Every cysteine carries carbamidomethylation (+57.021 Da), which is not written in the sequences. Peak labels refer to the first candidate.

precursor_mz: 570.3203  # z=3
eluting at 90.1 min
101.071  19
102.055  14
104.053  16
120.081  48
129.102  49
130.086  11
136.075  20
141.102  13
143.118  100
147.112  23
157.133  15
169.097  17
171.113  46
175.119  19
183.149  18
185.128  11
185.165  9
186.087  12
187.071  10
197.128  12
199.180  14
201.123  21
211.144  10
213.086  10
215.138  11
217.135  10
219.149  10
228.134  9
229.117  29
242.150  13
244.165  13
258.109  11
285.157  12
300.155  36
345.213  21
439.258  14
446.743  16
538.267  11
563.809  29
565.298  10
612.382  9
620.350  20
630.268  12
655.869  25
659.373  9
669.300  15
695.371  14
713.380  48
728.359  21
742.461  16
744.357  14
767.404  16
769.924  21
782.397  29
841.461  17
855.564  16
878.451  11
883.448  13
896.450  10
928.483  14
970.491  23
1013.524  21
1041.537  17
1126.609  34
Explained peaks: 129.102 is y1-H2O, 130.086 is y1-NH3, 143.118 is a2, 147.112 is y1, 171.113 is b2, 300.155 is IDA internal, 345.213 is y3, 563.809 is y11^2+, 620.350 is y12^2+, 655.869 is y13^2+, 659.373 is y6, 713.380 is y14^2+, 769.924 is y15^2+, 1013.524 is y10, 1126.609 is y11
Potential peptides: {"GIIDAILD[Dehydrated]GSIDKAPTK": "50%", "GIIDAILDGS[Dehydrated]IDKAPTK": "35%", "another sequence or form": "15%"}
Measured neutral mass: 1707.939 Da

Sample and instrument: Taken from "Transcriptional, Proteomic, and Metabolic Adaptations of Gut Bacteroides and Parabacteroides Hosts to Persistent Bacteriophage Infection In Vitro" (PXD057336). The sample was digested using trypsin. Instrument: Orbitrap Exploris 480, HCD.